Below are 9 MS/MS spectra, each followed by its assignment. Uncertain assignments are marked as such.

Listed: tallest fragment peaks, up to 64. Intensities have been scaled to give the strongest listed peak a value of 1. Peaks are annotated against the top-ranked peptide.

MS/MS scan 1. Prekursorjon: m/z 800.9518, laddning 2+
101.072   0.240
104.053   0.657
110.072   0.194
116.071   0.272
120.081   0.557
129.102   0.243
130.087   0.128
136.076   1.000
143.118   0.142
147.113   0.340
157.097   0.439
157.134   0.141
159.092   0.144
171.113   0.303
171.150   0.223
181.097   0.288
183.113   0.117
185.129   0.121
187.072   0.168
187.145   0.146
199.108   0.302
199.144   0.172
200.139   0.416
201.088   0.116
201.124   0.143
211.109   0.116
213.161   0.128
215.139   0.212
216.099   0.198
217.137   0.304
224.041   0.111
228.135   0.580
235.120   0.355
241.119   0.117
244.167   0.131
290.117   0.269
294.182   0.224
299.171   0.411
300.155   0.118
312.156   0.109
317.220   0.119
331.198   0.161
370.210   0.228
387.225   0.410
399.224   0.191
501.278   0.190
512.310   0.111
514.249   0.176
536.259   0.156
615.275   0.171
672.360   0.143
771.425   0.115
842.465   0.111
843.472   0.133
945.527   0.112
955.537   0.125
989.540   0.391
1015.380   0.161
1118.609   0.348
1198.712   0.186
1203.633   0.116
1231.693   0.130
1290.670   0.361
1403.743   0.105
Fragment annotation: 147.113 is y1+ +K | 387.225 is y3+ +PE[+14.0157] | 672.360 is y6+ +GLD | 771.425 is y7+ +V | 842.465 is y8+ +A | 955.537 is y9+ +L | 1118.609 is y10+ +Y | 1231.693 is y11+ +L | 228.135 is b2+ +NL | 299.171 is b3+ +A | 370.210 is b4+ +A | 129.102 is y1-H2O+ | 130.087 is y1-NH3+ | 211.109 is b2-NH3+ | 200.139 is a2+ | 136.076 is immonium Y
Matches:
  NLAALYLAVGLDPE[+14.0157]K | 85%
Modified residues: methylation on E14; Monoisotopic mass: 1599.8872 Da; Species: Bacillus subtilis; Measured neutral mass: 1599.889 Da; Order not fixed by the main ion series: N1-L2, G10-D12, P13-E14

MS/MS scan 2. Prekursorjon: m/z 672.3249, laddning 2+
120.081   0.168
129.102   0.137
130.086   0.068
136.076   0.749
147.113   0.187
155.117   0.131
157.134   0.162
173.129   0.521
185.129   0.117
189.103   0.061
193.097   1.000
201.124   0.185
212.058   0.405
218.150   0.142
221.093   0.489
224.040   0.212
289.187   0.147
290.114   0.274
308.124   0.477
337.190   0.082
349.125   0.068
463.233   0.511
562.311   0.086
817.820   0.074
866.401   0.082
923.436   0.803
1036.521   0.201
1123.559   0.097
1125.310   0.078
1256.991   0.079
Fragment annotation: 147.113 is y1+ +K | 218.150 is y2+ +A | 289.187 is y3+ +A | 463.233 is y4+ +C[+71.0371] | 562.311 is y5+ +V | 923.436 is y8+ +GNW[+3.9949] | 1036.521 is y9+ +L | 1123.559 is y10+ +S | 221.093 is b2+ +GY | 308.124 is b3+ +S | 129.102 is y1-H2O+ | 130.086 is y1-NH3+ | 201.124 is y2-NH3+ | 290.114 is b3-H2O+ | 193.097 is a2+ | 136.076 is immonium Y
Matches:
  GYSLGNW[+3.9949]VC[+71.0371]AAK | 40%
Measured neutral mass: 1342.635 Da

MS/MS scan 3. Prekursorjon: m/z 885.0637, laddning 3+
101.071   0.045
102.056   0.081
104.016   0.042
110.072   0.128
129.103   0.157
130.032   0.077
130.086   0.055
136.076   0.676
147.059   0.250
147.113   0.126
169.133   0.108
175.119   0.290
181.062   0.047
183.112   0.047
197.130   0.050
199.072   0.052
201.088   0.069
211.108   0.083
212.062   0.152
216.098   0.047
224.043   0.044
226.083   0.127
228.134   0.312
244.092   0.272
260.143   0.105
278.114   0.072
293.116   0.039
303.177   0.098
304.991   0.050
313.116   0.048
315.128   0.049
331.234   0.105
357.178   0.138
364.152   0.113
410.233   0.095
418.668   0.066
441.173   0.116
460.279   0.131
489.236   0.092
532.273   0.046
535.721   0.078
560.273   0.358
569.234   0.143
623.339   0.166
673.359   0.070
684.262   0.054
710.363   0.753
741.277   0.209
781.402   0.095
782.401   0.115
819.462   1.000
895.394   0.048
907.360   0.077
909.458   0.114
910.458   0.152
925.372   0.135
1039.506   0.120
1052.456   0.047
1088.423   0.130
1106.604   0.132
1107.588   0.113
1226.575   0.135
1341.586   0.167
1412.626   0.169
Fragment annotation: 147.113 is y1+ +K | 331.234 is y3+ +AI | 460.279 is y4+ +E | 623.339 is y5+ +Y | 819.462 is y7+ +PV | 410.233 is y7++ | 1106.604 is y9+ +C[+71.0371]L | 441.173 is b4+ | 569.234 is b5+ +Q | 684.262 is b6+ +N[+0.9840] | 741.277 is b7+ +G | 925.372 is b9+ +PS | 1088.423 is b10+ +Y | 129.103 is y1-H2O+ | 130.086 is y1-NH3+ | 907.360 is b9-H2O+ | 535.721 is b10-H2O++ | 364.152 is int YEA | 489.236 is int PVYE | 560.273 is int PVYEA | 673.359 is int PVYEAI | 101.071 is immonium Q | 102.056 is immonium E | 110.072 is immonium H | 136.076 is immonium Y
Matches:
  SSHEQN[+0.9840]GPSYNESEC[+71.0371]LPVYEAIK | 90%
Species: Bacillus subtilis; Measured neutral mass: 2652.169 Da

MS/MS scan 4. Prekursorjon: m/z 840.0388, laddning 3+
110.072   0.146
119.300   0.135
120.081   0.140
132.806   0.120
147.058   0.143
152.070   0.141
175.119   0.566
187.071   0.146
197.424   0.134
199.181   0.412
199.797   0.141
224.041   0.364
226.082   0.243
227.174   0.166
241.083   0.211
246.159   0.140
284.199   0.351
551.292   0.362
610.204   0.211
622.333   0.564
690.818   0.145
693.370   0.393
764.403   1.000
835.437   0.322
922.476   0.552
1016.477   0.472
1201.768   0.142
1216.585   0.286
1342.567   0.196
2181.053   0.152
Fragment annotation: 175.119 is y1+ +R | 246.159 is y2+ +A | 551.292 is y5+ +AYA | 622.333 is y6+ +A | 693.370 is y7+ +A | 764.403 is y8+ +A | 835.437 is y9+ +A | 922.476 is y10+ +S | 241.083 is b2-H2O+ | 187.071 is int EG
Matches:
  EEGNDTIMC[+71.0371]ASTGNTSAAAAAYAAR isolated at M+1 | 90%
Species: Bacillus subtilis; Measured neutral mass: 2517.095 Da (M+1 peak)

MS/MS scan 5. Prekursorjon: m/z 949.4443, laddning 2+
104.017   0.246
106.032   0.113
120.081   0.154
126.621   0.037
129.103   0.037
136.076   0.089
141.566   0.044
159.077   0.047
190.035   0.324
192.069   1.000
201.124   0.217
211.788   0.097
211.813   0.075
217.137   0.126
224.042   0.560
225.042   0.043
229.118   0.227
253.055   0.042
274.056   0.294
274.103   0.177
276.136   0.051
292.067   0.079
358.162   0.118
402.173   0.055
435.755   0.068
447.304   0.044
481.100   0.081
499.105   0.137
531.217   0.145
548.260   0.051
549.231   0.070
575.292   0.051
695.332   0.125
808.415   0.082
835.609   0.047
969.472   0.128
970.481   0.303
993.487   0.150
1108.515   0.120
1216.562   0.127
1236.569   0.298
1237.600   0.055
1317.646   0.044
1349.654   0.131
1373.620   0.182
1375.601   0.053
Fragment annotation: 548.260 is y4+ | 695.332 is y5+ +F | 808.415 is y6+ +I | 993.487 is y8+ +GQ | 1108.515 is y9+ +D | 1236.569 is y10+ +Q | 1349.654 is y11+ +I | 159.077 is b2+ +TG | 274.103 is b3+ +D | 549.231 is b6+ +AGF | 531.217 is b6-H2O+ | 276.136 is int AGF | 120.081 is immonium F
Matches:
  TGDAGFIQDGQIFC[+71.0371]QGR[+14.0157] | 40%
Measured neutral mass: 1896.874 Da

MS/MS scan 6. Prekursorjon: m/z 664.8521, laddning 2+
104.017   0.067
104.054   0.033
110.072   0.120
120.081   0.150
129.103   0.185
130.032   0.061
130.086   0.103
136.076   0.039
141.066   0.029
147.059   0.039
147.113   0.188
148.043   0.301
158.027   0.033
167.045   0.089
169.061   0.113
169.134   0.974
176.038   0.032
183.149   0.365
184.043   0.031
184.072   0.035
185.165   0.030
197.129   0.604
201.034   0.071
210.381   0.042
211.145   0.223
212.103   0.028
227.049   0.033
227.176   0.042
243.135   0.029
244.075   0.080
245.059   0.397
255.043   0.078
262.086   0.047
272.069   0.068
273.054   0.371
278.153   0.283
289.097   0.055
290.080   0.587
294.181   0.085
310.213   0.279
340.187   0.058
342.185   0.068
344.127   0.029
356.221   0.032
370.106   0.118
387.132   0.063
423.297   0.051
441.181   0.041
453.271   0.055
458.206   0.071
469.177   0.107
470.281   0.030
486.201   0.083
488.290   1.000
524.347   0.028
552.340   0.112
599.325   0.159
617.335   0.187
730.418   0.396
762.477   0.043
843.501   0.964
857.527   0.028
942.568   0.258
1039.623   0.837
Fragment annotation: 147.113 is y1+ +K | 278.153 is y2+ +M | 488.290 is y4+ +PI | 617.335 is y5+ +E | 730.418 is y6+ +L | 843.501 is y7+ +L | 942.568 is y8+ +V | 1039.623 is y9+ +P | 290.080 is b2+ +C[+71.0371]N[+0.9840] | 387.132 is b3+ +P | 486.201 is b4+ +V | 129.103 is y1-H2O+ | 130.086 is y1-NH3+ | 470.281 is y4-H2O+ | 599.325 is y5-H2O+ | 272.069 is b2-H2O+ | 273.054 is b2-NH3+ | 370.106 is b3-NH3+ | 469.177 is b4-NH3+ | 147.059 is a1+ | 262.086 is a2+ | 458.206 is a4+ | 169.134 is int PV-CO | 183.149 is int PI-CO | 197.129 is int PV | 211.145 is int PI | 227.176 is int LL | 243.135 is int LE | 310.213 is int PVL | 340.187 is int LEP | 342.185 is int PIM | 356.221 is int LLE | 423.297 is int PVLL | 453.271 is int LLEP | 552.340 is int PVLLE | 104.054 is immonium M
Matches:
  C[+71.0371]N[+0.9840]PVLLEPIMK | 90%
Species: Bacillus subtilis; Measured neutral mass: 1327.690 Da

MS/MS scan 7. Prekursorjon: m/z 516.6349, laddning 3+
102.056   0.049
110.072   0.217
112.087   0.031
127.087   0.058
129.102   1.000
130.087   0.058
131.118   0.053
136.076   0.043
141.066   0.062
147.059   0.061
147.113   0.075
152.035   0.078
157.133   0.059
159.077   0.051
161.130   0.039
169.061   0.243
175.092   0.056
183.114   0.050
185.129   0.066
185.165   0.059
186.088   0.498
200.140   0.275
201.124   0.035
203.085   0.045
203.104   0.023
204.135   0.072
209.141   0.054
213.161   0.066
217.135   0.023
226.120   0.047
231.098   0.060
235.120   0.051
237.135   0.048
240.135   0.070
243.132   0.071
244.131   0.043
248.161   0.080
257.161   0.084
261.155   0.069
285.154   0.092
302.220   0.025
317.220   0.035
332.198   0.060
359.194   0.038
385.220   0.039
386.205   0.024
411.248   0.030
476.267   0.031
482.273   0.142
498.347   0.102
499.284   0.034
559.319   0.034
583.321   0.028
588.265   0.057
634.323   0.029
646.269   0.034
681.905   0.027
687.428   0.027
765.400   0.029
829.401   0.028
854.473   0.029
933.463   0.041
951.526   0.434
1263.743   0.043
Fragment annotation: -
Matches: no peptide assigned
Measured neutral mass: 1546.883 Da

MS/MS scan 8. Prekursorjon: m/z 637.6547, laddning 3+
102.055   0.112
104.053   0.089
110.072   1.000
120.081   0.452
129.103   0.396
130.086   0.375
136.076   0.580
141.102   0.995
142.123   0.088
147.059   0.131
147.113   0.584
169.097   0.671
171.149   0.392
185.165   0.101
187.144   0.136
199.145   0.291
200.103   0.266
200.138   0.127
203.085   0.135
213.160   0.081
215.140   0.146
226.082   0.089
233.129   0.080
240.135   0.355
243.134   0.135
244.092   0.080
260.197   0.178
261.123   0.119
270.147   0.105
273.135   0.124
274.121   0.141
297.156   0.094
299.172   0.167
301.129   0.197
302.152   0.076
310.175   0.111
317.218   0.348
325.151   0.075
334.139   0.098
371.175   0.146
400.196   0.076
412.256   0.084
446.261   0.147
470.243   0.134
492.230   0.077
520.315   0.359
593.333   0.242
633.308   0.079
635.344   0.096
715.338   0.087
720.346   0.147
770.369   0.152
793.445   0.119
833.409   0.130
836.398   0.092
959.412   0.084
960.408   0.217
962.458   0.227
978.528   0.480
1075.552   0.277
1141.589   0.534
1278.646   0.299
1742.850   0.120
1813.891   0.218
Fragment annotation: 147.113 is y1+ +K | 260.197 is y2+ +L | 317.218 is y3+ +G | 446.261 is y4+ +E | 593.333 is y5+ +F | 793.445 is y7+ +TV | 978.528 is y9+ +GQ | 1141.589 is y10+ +Y | 1278.646 is y11+ +H | 1742.850 is y15+ | 1813.891 is y16+ +A | 169.097 is b2+ +PA | 240.135 is b3+ +A | 371.175 is b4+ +M | 470.243 is b5+ +V | 633.308 is b6+ +Y | 770.369 is b7+ +H | 129.103 is y1-H2O+ | 130.086 is y1-NH3+ | 141.102 is a2+ | 203.085 is int AM | 273.135 is int YH-CO | 274.121 is int AAM | 301.129 is int YH | 302.152 is int AMV | 334.139 is int FEG | 400.196 is int VYH | 102.055 is immonium E | 104.053 is immonium M | 110.072 is immonium H | 120.081 is immonium F | 136.076 is immonium Y
Matches:
  PAAMVYHYGQTVFEGLK | 99%
Modified residues: none; Monoisotopic mass: 1909.9397 Da; Species: Bacillus subtilis; Measured neutral mass: 1909.942 Da; Termini: one end was not made by the enzyme; Order not fixed by the main ion series: G9-Q10, T11-V12

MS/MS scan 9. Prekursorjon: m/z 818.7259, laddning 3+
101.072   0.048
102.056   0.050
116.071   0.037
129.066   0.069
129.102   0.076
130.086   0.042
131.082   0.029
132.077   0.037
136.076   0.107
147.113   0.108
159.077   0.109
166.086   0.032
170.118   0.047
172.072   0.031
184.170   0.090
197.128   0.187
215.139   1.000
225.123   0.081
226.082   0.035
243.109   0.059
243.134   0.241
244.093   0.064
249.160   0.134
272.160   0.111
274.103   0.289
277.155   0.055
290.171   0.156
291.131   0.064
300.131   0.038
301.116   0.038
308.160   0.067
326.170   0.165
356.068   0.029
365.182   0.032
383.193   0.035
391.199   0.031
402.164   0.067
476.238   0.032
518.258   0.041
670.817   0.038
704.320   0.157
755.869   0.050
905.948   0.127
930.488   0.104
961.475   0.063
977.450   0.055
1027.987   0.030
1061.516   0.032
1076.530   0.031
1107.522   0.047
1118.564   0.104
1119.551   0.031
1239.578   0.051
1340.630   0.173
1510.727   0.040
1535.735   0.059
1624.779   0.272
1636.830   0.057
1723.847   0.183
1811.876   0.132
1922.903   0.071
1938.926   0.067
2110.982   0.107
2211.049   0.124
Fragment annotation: 147.113 is y1+ +K | 290.171 is y2+ +E[+14.0157] | 476.238 is y4+ +GE | 977.450 is y8+ | 1076.530 is y9+ +V | 1239.578 is y10+ +Y | 1340.630 is y11+ +T | 670.817 is y11++ | 1510.727 is y13+ +GI | 755.869 is y13++ | 1624.779 is y14+ +N | 1723.847 is y15+ +V | 905.948 is y16++ +S | 1938.926 is y17+ +Q | 2110.982 is y19+ +GD | 243.134 is b2+ +EI | 129.102 is y1-H2O+ | 130.086 is y1-NH3+ | 272.160 is y2-H2O+ | 961.475 is y17-NH3++ | 225.123 is b2-H2O+ | 326.170 is b3-H2O+ | 383.193 is b4-H2O+ | 102.056 is a1+ | 215.139 is a2+ | 131.082 is int TG-CO | 159.077 is int TG | 172.072 is int NG | 244.093 is int DQ | 274.103 is int TGD | 301.116 is int GDQ | 402.164 is int TGDQ | 101.072 is immonium Q | 136.076 is immonium Y
Matches:
  EITGDQSVNGITYVDRETGEE[+14.0157]K | 90%
Modified residues: methylation on E21; Monoisotopic mass: 2453.1558 Da; Species: Bacillus subtilis; Measured neutral mass: 2453.156 Da; Order not fixed by the main ion series: E1-I2, G4-D5, G10-I11, D15-T18, G19-E20

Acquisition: Sample source (organism): Bacillus subtilis subsp. subtilis str. 168. The digestion used trypsin. Acquired on Q Exactive.